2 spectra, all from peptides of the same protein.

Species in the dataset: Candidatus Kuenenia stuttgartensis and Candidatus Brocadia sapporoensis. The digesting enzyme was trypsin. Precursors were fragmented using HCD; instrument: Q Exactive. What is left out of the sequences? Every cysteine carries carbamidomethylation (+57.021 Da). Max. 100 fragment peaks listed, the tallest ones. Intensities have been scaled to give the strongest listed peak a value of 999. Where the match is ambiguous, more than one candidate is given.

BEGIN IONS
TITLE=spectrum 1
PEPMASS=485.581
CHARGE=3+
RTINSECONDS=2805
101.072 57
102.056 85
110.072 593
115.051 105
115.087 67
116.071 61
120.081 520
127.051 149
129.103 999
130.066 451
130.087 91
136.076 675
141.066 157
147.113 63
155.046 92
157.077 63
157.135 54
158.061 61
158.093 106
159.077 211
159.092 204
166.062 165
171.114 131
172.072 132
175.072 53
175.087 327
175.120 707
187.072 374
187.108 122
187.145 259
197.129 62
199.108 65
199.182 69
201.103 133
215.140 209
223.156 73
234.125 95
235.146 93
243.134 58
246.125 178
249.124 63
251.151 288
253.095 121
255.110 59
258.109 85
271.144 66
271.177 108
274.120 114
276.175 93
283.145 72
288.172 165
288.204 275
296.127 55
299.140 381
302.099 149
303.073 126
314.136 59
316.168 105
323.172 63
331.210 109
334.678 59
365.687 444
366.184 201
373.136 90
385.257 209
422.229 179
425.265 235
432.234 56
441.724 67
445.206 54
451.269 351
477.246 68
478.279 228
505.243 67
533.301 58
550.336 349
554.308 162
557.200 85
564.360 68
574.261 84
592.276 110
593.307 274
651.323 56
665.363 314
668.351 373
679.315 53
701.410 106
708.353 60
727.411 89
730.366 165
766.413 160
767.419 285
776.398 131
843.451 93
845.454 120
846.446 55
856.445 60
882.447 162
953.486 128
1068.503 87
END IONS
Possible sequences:
1. FKGGN(deam)SPTDVYLR [90%]
Explained peaks: 175.120 [y1 +R], 288.204 [y2 +L], 451.269 [y3 +Y], 550.336 [y4 +V], 665.363 [y5 +D], 766.413 [y6 +T], 432.234 [y7++ +P], 276.175 [b2 +FK], 505.243 [b5 +GGN(deam)], 592.276 [b6 +S], 158.093 [y1-NH3], 271.177 [y2-NH3], 845.454 [y7-H2O], 846.446 [y7-NH3], 316.168 [b3-NH3], 574.261 [b6-H2O], 477.246 [a5], 296.127 [int. PTD-H2O], 314.136 [int. PTD], 120.081 [imm. F], 136.076 [imm. Y]

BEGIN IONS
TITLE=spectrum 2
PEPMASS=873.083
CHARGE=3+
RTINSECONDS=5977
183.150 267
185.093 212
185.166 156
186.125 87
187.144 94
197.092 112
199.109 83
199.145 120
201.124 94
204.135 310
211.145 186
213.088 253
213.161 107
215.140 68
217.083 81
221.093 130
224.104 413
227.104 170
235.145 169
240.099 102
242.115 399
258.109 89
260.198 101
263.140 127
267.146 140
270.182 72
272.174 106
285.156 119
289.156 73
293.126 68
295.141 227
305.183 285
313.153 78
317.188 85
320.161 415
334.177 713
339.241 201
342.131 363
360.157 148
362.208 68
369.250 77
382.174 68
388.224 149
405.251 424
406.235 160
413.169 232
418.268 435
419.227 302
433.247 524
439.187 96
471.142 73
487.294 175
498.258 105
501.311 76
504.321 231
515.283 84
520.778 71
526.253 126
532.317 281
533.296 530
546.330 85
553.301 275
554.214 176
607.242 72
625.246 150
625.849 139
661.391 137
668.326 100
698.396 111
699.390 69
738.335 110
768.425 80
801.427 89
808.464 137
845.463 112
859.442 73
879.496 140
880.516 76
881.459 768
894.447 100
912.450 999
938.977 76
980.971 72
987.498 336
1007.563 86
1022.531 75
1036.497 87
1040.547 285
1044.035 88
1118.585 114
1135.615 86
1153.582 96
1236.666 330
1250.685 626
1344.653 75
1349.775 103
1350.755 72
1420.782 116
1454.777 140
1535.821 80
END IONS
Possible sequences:
1. GPSASEQEDDFGFPIKPFDFTTGK [99%]
Explained peaks: 204.135 [y2 +GK], 305.183 [y3 +T], 406.235 [y4 +T], 553.301 [y5 +F], 668.326 [y6 +D], 912.450 [y8 +PF], 1040.547 [y9 +K], 520.778 [y9++], 1250.685 [y11 +PI], 625.849 [y11++], 1454.777 [y13 +GF], 801.427 [y14++ +F], 980.971 [y17++ +EDD], 242.115 [b3 +GPS], 313.153 [b4 +A], 186.125 [y2-H2O], 388.224 [y4-H2O], 894.447 [y8-H2O], 1022.531 [y9-H2O], 1135.615 [y10-H2O], 1036.497 [y18-NH3++], 224.104 [b3-H2O], 295.141 [b4-H2O], 382.174 [b5-H2O], 285.156 [a4], 339.241 [int. PIK], 360.157 [int. PFD], 698.396 [int. PIKPFD]

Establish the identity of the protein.
C-type diheme-containing protein (KsCSTR_49500, Q1PVE1, Kuenenia stuttgartiensis).

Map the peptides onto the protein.
GPSASEQEDDFGFPIKPFDFTTGK (184-207), FKGGNSPTDVYLR (208-220).

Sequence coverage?
Coverage by residue: 37 of 260 (14%).